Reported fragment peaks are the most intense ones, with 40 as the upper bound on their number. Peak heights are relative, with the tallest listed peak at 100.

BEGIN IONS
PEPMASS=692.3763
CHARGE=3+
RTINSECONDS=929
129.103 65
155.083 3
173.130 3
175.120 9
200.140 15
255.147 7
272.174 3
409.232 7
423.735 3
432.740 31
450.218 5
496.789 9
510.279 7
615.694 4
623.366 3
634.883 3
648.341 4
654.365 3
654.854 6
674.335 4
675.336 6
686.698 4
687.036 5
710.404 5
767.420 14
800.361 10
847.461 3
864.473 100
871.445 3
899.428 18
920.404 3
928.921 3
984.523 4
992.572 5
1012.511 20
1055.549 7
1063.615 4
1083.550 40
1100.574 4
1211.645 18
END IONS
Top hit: DDVERGQVLAKPGSITPHR (prob. 0.98)
PTMs: none
Theoretical neutral mass: 2074.0919 Da
Precursor mass error: +7.3 ppm
Bond coverage: 12 of 18
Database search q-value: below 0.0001
Residues the ladder does not order: V3-Q7, P17-H18
Matched peaks: 155.083 -> int PG, 175.120 -> y1+, 200.140 -> int AK, 409.232 -> y3+, 423.735 -> y8-H2O++, 432.740 -> y8++, 450.218 -> b8++, 496.789 -> y9++, 510.279 -> y4+, 615.694 -> y17+++, 623.366 -> y5+, 654.854 -> b12++, 686.698 -> precursor-NH3+++, 687.036 -> precursor-NH3+++ isotope, 710.404 -> y6+, 767.420 -> y7+, 800.361 -> b7+, 864.473 -> y8+, 899.428 -> b8+, 984.523 -> a9+, 992.572 -> y9+, 1012.511 -> b9+, 1055.549 -> a10+, 1063.615 -> y10+, 1083.550 -> b10+, 1211.645 -> b11+

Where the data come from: Experimental condition: material: cells; genotype: wild type; treatment: electron donor: methanol; dose: 20 mM; medium: sulfate basal medium with cobalt and vitamin B12; time: mid-exponential phase. Digestion protease: trypsin. Instrument: Orbitrap Exploris 480; fragmentation: HCD.